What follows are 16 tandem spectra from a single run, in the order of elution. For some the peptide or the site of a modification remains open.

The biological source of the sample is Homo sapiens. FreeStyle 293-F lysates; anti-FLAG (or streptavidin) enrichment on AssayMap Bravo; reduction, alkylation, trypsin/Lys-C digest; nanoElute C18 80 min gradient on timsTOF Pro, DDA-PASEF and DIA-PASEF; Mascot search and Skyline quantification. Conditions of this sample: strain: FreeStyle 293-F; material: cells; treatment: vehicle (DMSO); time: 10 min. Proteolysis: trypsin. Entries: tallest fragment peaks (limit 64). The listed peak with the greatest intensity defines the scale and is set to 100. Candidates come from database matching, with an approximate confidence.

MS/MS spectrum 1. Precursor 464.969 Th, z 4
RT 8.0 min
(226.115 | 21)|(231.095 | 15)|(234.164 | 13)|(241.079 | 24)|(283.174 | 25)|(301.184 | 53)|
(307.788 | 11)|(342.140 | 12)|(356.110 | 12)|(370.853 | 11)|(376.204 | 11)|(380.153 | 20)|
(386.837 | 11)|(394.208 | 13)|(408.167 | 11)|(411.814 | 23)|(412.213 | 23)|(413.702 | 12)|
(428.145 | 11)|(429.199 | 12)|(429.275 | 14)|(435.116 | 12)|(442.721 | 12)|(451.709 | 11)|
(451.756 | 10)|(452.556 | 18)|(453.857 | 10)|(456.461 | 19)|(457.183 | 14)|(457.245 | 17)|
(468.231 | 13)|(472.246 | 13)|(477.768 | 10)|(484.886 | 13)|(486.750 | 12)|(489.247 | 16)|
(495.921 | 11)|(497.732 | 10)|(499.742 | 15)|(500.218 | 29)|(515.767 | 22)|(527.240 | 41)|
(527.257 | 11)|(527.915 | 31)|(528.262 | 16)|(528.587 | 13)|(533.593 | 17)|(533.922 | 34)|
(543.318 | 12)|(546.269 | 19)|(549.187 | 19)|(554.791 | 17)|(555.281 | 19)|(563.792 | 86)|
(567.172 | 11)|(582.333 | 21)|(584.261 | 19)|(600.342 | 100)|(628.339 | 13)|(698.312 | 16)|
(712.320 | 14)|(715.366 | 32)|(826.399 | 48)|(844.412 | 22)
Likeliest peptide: EEDN(deam)NKPGKEDGNKPGK
Chance of being right: 40%
Lower-ranked matches: EEDNN(deam)KPGKEDGNKPGK, 40%; EEDNNKPGKEDGNKPGK with an M+1 precursor, 10%
The 1 Da shift has two readings: isotope or deamidation.
Identified fragments (top candidate):
600.34,y6
563.79,y11^2
301.18,y3
826.40,y8-H2O
527.24,internal PGKED
715.37,y7
283.17,y3-H2O
241.08,b2-H2O
412.21,internal PGKE
844.41,y8
555.28,y11-NH3^2
584.26,internal PGKEDG
533.59,y15^3
554.79,y11-H2O^2
231.10,a2
429.28,y4
486.75,y9^2
543.32,y5
413.70,y8-H2O^2
356.11,b3-H2O
376.20,y11^3

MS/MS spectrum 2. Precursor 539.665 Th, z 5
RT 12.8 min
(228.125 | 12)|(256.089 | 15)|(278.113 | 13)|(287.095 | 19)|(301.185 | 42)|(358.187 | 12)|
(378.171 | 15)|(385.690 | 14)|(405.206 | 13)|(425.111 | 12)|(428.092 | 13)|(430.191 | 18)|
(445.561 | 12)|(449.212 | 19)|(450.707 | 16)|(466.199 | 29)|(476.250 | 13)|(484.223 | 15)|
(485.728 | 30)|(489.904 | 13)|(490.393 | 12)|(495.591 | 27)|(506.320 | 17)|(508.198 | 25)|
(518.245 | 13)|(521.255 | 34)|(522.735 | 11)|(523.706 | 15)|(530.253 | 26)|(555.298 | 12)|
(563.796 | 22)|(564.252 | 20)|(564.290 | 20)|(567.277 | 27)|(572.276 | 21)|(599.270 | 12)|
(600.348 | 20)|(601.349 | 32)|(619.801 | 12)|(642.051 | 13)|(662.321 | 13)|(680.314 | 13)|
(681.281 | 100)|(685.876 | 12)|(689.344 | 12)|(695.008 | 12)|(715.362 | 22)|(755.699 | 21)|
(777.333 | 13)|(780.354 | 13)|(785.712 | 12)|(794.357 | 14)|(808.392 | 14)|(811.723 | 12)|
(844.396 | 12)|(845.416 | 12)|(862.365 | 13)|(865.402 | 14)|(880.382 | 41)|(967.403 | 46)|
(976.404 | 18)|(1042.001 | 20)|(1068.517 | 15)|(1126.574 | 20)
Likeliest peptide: LNDAQAPKEEDNNKPGKEDGNKPGK with an M+1 precursor
Chance of being right: 45%
Lower-ranked matches: LN(deam)DAQAPKEEDNNKPGKEDGNKPGK, 5%; anything else, 50%
The 1 Da shift has two readings: isotope or deamidation.
Identified fragments (top candidate):
301.19,y3
601.35,y6 M+1
563.80,y11^2
715.36,y7
755.70,b21^3
1126.57,y11
600.35,y6
844.40,y8
358.19,y7^2

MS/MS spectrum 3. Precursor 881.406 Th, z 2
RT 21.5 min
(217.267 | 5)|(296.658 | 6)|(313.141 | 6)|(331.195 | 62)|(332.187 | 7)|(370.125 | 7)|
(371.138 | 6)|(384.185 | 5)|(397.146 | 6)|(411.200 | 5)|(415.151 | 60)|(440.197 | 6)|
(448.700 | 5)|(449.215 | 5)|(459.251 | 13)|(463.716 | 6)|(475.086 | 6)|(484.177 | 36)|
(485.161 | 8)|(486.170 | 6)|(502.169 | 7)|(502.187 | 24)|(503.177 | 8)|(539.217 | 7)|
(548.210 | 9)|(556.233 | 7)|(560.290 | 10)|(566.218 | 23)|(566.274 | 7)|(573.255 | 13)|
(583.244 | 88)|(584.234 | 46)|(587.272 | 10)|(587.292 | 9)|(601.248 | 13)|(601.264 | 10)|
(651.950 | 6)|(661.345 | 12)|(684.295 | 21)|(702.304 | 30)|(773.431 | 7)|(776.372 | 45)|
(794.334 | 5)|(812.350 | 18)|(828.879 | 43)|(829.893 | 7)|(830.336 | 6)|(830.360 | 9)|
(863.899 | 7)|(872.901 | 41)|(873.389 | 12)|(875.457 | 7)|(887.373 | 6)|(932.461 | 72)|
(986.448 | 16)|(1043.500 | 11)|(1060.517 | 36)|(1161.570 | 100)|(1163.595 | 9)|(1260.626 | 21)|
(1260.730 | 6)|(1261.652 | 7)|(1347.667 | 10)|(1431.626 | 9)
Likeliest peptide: (cam)-ADGNSVTQGVDTTQPSK
Chance of being right: 55%
Lower-ranked matches: AD(cam)GNSVTQGVDTTQPSK, 5%; anything else, 40%
The fragments leave the site open.
Identified fragments (top candidate):
1161.57,y11
583.24,b6-H2O
932.46,y9
331.20,y3
415.15,b4
584.23,b6-NH3
776.37,y7
872.90,p-NH3^2
484.18,b5-H2O
1060.52,y10
702.30,b7
502.19,b5
1260.63,y12
684.30,b7-H2O
812.35,b8-H2O
986.45,b10
459.25,y4
573.26,a6
661.35,y6
1043.50,y10-NH3
560.29,y5
1347.67,y13
601.26,b6
1431.63,b14
830.36,b8
485.16,b5-NH3
875.46,y8
397.15,b4-H2O
887.37,b9

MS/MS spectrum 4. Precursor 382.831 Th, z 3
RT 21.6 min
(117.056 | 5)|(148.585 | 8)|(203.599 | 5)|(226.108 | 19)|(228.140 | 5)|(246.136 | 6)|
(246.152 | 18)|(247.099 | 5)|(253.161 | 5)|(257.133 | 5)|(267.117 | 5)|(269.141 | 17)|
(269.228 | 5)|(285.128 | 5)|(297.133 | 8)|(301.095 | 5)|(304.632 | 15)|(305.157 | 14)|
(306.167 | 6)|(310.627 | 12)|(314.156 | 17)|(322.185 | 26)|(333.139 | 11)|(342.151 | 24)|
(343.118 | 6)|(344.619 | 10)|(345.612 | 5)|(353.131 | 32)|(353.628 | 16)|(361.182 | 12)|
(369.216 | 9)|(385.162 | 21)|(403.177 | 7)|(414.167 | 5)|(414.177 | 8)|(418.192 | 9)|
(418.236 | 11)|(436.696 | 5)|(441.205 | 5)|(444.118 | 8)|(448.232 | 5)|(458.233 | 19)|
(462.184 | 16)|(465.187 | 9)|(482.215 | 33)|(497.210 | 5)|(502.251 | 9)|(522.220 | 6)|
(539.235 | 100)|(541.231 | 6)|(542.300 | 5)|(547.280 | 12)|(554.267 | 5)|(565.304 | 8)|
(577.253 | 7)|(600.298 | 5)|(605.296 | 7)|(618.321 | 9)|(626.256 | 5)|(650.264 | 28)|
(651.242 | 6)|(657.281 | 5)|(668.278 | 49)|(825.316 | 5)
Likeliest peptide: (cam)-HFHEGC(cam)FR
Chance of being right: 55%
Lower-ranked matches: H(cam)FHEGC(cam)FR, 15%; anything else, 30%
The fragments leave the site open.
Identified fragments (top candidate):
539.24,y4
668.28,y5
482.22,y3
650.26,y5-H2O
322.19,y2
342.15,b2
314.16,a2
304.63,b4^2
305.16,y2-NH3
333.14,b5^2
465.19,y3-NH3
414.18,internal FHE
403.18,y6^2
651.24,y5-NH3
522.22,y4-NH3
825.32,b6

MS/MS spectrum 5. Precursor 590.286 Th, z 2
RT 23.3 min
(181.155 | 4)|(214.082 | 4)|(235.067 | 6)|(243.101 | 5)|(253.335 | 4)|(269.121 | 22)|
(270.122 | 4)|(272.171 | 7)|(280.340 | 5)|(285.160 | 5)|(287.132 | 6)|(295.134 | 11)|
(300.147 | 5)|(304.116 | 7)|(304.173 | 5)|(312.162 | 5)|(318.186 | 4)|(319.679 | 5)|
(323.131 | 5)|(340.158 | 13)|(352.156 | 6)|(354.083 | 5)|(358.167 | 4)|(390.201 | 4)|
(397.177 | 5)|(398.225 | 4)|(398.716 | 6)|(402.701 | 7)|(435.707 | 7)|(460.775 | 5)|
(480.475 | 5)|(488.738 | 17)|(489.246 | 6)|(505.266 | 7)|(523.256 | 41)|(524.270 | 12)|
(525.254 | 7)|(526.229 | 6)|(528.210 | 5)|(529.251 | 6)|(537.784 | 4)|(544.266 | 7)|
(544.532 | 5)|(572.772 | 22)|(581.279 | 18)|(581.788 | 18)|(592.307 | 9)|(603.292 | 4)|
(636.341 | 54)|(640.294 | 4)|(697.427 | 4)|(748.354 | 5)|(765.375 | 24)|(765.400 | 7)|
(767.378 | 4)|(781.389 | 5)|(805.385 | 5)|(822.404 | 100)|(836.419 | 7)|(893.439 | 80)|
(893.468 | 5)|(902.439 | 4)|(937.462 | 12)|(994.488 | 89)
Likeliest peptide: no peptide assigned

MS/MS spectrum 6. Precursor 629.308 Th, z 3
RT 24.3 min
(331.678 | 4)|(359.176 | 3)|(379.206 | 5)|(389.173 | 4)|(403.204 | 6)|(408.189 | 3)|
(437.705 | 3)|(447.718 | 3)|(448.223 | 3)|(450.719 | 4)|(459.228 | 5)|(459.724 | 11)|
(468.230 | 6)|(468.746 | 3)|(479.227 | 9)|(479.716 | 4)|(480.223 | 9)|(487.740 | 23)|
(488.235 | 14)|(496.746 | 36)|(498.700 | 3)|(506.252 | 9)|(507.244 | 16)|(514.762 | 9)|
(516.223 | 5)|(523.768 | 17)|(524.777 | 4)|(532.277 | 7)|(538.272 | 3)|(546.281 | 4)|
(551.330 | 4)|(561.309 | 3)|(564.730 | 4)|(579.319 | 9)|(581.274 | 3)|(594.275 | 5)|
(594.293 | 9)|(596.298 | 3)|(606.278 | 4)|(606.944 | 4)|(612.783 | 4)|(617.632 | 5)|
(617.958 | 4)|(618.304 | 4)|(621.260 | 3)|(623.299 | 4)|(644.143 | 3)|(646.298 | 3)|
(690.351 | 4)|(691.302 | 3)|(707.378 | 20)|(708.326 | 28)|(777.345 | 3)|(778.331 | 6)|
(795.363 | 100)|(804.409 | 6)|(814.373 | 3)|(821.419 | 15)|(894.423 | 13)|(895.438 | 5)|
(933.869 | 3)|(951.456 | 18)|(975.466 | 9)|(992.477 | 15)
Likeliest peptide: ALSPPPSVDSNYPTRER
Chance of being right: 20%
Lower-ranked matches: (cam)-TEPEPPSVKSSSGENKR, 15%; anything else, 65%
The fragments do not clearly separate these candidates.
Identified fragments (top candidate):
821.42,y6
459.72,y7-NH3^2
468.23,y7^2
804.41,y6-NH3
459.23,y7-H2O^2
561.31,y4

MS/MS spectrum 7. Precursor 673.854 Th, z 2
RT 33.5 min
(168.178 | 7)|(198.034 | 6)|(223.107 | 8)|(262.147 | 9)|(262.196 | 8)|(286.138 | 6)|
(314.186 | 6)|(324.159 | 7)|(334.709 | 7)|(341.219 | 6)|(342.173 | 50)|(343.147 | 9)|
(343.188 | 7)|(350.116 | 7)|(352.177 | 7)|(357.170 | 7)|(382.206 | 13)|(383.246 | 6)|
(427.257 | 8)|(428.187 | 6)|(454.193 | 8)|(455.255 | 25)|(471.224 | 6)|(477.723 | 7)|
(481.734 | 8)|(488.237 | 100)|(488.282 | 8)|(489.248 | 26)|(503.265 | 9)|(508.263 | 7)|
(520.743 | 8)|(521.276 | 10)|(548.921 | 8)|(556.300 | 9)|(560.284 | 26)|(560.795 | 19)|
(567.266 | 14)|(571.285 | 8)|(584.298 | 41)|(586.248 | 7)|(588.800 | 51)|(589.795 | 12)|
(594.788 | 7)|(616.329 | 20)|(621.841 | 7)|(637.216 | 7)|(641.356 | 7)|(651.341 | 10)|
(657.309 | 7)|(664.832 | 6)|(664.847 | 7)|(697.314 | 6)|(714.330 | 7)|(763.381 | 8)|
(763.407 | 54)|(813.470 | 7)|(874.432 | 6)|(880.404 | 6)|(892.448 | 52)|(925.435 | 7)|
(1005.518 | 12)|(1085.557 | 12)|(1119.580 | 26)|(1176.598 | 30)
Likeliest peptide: (cam)-LGNIEFKPESR
Chance of being right: 90%
Lower-ranked matches: n/a
Formula: C59H95N17O19; Theoretical neutral mass: 1345.6990 Da; Order taken from the database: P8-E9, S10-R11
Identified fragments:
488.24,y4
763.41,y6
892.45,y7
588.80,y10^2
342.17,b3
584.30,b5
1176.60,y10
1119.58,y9
560.28,y9^2
455.26,b4
616.33,y5
567.27,b5-NH3
382.21,y6^2
1085.56,b9
1005.52,y8
503.27,y8^2
262.15,y2
556.30,a5
664.85,p-H2O^2
357.17,internal NIE
324.16,b3-H2O
714.33,b6-NH3
471.22,y4-NH3
874.43,y7-H2O
314.19,a3

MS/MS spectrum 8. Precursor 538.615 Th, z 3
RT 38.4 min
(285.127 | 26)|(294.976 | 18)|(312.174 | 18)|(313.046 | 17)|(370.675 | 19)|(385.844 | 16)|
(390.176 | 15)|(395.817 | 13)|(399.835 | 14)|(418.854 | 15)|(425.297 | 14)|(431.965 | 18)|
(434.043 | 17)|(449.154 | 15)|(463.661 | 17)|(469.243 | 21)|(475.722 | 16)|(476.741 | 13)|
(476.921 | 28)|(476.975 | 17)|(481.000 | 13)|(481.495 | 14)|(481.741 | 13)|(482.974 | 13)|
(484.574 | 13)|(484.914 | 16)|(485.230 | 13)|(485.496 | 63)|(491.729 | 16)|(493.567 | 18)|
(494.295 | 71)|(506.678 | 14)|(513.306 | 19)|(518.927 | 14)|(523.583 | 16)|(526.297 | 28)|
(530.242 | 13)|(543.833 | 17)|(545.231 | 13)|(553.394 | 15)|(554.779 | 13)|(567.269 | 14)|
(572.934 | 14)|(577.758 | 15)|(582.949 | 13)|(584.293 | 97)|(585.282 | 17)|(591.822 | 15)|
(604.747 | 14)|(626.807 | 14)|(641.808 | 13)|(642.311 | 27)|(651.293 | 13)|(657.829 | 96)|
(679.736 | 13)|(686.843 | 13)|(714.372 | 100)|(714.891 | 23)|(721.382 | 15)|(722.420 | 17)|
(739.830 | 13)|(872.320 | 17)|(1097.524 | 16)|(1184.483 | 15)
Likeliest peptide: SVIFHNH(cam)LDYLAK
Chance of being right: 35%
Lower-ranked matches: SVIFH(cam)NHLDYLAK, 30%; SVIFHNHLD(cam)YLAK, 5%; anything else, 30%
The fragments leave the site open.
Identified fragments (top candidate):
714.37,y11^2
584.29,y9^2
657.83,y10^2
494.30,y4
642.31,b10^2

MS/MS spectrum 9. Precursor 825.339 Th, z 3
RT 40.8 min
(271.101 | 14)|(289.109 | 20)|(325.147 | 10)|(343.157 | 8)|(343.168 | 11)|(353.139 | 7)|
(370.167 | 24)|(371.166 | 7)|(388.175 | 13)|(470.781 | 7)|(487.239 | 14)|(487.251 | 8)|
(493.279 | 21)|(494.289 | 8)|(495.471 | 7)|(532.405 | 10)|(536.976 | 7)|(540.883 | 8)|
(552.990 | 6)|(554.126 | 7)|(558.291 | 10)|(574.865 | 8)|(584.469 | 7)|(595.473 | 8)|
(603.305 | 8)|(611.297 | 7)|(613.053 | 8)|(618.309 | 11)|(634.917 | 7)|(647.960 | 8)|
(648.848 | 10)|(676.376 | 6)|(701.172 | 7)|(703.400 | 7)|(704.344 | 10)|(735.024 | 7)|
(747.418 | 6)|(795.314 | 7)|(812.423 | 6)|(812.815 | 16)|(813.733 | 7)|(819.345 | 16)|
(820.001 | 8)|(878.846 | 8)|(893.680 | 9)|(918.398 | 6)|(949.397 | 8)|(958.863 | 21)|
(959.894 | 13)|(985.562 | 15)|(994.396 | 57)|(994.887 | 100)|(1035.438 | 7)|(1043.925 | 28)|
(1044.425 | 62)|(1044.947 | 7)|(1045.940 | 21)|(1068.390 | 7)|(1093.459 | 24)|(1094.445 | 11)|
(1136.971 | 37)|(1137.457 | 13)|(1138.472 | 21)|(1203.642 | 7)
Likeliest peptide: (cam)-GSSVVAYEGQSWHDYC(cam)FHC(cam)K
Chance of being right: 35%
Lower-ranked matches: anything else, 65%
Identified fragments:
1044.43,y16^2 M+1
994.40,y15^2
1136.97,y18^2
1043.93,y16^2
370.17,b4-H2O
1093.46,y17^2
958.86,y14^2
289.11,b3
812.82,y12^2
819.35,p-H2O^3
271.10,b3-H2O
388.18,b4
558.29,b6
487.25,b5

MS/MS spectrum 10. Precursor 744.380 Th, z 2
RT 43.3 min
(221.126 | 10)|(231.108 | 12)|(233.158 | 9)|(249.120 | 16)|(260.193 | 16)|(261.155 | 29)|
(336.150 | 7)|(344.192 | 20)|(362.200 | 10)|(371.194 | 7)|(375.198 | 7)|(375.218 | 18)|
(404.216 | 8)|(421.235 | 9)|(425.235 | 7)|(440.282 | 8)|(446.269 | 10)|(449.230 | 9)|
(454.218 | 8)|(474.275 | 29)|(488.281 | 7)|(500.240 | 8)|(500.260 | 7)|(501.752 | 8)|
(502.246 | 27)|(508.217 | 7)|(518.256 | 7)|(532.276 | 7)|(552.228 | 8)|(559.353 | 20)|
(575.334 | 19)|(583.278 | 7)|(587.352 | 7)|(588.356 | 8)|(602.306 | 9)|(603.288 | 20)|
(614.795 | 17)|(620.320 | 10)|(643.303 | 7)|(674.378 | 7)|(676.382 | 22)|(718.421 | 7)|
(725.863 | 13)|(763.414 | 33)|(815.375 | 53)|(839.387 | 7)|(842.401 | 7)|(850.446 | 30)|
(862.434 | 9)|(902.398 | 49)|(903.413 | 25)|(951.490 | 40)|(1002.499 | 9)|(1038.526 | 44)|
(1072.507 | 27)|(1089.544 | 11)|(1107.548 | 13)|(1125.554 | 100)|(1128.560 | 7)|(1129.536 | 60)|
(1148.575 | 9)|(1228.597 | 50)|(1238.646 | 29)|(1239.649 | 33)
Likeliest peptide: YVSSVTSRTGSSGAK with an M+1 precursor
Chance of being right: 55%
Lower-ranked matches: anything else, 45%
Identified fragments:
1125.55,b11
1038.53,b10
951.49,y10
763.41,y8
850.45,y9
344.19,y4-H2O
1107.55,b11-H2O
362.20,y4
449.23,y5
862.43,b8-H2O
518.26,b5-H2O

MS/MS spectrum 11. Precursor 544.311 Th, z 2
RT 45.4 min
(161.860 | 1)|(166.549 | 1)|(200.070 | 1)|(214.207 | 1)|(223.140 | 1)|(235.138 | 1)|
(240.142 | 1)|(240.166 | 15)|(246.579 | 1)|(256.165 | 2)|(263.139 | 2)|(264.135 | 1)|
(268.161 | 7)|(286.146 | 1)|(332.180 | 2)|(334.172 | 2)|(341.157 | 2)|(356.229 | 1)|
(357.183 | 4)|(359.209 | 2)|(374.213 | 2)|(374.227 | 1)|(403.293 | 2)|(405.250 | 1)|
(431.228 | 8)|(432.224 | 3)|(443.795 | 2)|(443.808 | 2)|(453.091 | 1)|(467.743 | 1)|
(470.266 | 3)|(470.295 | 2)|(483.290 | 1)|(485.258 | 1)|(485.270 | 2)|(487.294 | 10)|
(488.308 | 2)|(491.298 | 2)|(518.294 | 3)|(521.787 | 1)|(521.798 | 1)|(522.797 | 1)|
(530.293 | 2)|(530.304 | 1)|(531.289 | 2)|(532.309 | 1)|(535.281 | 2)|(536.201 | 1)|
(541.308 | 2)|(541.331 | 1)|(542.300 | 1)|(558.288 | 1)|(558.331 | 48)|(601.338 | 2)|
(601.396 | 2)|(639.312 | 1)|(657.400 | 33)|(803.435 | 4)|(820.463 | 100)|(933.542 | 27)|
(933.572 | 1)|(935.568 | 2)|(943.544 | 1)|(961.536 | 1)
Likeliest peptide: none found

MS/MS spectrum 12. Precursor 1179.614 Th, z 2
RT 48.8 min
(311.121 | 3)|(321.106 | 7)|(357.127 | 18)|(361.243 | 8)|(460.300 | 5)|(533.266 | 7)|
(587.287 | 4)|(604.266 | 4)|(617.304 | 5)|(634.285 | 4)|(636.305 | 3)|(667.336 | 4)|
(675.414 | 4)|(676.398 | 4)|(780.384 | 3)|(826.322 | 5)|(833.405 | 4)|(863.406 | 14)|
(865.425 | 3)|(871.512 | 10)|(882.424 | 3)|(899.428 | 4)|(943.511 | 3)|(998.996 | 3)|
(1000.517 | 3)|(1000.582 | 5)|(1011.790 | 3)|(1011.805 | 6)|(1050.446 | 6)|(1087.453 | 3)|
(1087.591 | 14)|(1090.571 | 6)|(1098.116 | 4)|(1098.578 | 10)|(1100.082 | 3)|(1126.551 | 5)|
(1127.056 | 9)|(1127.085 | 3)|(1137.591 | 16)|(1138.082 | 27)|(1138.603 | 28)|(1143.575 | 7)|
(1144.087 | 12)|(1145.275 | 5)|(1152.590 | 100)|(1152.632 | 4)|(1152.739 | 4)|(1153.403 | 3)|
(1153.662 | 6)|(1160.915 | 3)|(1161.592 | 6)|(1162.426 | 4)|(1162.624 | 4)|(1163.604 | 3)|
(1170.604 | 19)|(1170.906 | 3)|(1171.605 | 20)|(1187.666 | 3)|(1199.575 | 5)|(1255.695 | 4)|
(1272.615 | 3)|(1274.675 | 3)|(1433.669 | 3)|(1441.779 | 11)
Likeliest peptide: (cam)-ADIVMTQTPASVSEPVGGTVTIK
Chance of being right: 35%
Lower-ranked matches: anything else, 65%
Identified fragments:
1170.60,p-H2O^2
1087.59,y11
1441.78,y15
871.51,y9
361.24,y3
1000.58,y10
675.41,y7
899.43,b8-H2O
587.29,b5
1255.70,y13-H2O

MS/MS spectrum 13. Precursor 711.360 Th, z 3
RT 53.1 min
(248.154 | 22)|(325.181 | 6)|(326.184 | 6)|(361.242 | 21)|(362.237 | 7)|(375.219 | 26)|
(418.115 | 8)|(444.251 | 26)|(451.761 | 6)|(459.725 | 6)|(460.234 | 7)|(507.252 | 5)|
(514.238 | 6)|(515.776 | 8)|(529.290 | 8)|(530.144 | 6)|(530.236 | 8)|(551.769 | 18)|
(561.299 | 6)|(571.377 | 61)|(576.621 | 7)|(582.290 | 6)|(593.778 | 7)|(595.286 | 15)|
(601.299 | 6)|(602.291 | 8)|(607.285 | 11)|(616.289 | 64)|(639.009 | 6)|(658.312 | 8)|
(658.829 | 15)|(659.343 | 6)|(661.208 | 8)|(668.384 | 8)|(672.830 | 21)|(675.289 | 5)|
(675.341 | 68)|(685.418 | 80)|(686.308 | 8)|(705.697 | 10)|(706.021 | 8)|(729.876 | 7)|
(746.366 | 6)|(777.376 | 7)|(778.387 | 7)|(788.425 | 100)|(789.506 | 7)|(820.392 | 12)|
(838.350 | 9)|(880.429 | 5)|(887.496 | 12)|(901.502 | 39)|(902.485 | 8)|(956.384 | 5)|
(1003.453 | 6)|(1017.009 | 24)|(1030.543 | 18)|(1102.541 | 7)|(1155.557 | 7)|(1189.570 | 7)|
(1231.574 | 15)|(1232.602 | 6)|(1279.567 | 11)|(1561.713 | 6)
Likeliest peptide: no reliable match

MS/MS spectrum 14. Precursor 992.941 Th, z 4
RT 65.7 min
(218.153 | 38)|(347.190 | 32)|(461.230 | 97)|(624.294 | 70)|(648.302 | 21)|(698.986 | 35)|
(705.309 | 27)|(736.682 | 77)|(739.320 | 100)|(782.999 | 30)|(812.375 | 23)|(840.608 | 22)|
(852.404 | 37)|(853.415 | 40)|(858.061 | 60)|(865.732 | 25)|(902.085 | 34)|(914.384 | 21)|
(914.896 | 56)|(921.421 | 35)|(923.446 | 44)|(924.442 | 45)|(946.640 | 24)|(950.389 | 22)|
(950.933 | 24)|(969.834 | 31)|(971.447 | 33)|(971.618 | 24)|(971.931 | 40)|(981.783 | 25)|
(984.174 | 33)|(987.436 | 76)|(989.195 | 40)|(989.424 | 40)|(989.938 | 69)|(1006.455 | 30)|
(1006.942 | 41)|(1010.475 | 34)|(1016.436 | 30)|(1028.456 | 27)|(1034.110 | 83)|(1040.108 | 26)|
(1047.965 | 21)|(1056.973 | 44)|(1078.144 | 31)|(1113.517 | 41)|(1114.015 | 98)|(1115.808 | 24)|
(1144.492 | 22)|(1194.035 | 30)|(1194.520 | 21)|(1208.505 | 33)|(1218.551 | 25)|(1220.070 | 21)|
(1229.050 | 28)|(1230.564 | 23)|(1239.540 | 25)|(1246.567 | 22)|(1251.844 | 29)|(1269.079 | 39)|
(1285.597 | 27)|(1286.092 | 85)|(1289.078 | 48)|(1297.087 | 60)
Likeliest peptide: no peptide assigned

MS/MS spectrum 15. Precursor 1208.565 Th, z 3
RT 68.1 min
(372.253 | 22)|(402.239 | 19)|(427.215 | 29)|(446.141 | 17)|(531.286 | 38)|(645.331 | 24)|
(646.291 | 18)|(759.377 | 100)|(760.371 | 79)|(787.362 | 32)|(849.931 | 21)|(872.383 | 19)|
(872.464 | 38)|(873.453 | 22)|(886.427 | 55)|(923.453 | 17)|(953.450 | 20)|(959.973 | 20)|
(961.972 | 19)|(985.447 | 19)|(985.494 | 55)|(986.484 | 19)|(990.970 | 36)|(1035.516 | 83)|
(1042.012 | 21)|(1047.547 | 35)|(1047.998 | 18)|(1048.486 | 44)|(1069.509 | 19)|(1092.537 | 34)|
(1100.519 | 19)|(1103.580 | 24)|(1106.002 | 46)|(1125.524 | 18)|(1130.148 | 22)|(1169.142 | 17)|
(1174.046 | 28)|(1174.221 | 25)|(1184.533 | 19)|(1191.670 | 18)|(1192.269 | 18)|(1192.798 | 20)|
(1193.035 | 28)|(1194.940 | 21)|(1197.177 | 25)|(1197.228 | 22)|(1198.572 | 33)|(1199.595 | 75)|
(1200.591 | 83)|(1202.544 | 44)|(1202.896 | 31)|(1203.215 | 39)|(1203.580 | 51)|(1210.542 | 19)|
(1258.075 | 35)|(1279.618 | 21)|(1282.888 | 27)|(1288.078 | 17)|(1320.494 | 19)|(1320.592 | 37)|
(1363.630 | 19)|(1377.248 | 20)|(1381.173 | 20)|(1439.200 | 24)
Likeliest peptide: TPEVTC(cam)VVVDVSQDD(cam)PEVQFTWYINNEQVR
Chance of being right: 25%
Lower-ranked matches: TPEVTC(cam)VVVDVSQD(cam)DPEVQFTWYINNEQVR, 10%; anything else, 65%
The fragments leave the site open.
Identified fragments (top candidate):
759.38,y6
1035.52,y8
1200.59,b11 M+1
1199.60,b11
985.49,b9
886.43,b8
1203.58,y9-H2O
1202.54,p-H2O^3
531.29,y4
872.46,y7
787.36,b7
1202.90,p-NH3^3
427.22,b4
645.33,y5
953.45,y15-NH3^2
1100.52,b10
402.24,y3
961.97,y15^2
1048.00,y16^2

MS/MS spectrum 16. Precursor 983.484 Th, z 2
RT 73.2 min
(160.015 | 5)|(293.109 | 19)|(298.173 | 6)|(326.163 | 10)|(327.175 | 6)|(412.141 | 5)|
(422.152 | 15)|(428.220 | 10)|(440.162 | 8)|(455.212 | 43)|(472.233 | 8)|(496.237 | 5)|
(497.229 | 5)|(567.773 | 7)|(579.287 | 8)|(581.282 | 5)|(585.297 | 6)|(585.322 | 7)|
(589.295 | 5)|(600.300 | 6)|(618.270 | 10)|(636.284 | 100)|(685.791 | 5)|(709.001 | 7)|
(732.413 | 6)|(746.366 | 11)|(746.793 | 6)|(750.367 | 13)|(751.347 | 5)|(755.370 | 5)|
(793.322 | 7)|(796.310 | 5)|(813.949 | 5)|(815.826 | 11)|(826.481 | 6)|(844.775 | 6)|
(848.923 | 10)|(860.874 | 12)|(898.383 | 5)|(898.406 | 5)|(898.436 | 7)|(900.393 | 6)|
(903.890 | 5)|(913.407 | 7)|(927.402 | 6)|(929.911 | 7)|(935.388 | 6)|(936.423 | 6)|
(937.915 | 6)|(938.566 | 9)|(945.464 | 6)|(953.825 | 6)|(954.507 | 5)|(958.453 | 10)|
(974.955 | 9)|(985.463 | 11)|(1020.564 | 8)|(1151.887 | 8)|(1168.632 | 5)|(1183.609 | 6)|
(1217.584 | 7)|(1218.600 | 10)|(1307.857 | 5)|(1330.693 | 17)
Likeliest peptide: SGVEVLFNELEIPVEEY
Chance of being right: 85%
Lower-ranked matches: anything else, 15%
Formula: C90H136N18O31; Theoretical neutral mass: 1964.9619 Da; Order taken from the database: S1-V5, F7-E11, P13-V14, E15-Y17
Identified fragments:
636.28,y5
455.21,internal PVEE
293.11,y2-H2O
1330.69,b12
422.15,y3-H2O
618.27,y5-H2O
958.45,b9-NH3
974.96,p-NH3^2
472.23,b5
440.16,y3
585.32,b6
1217.58,b11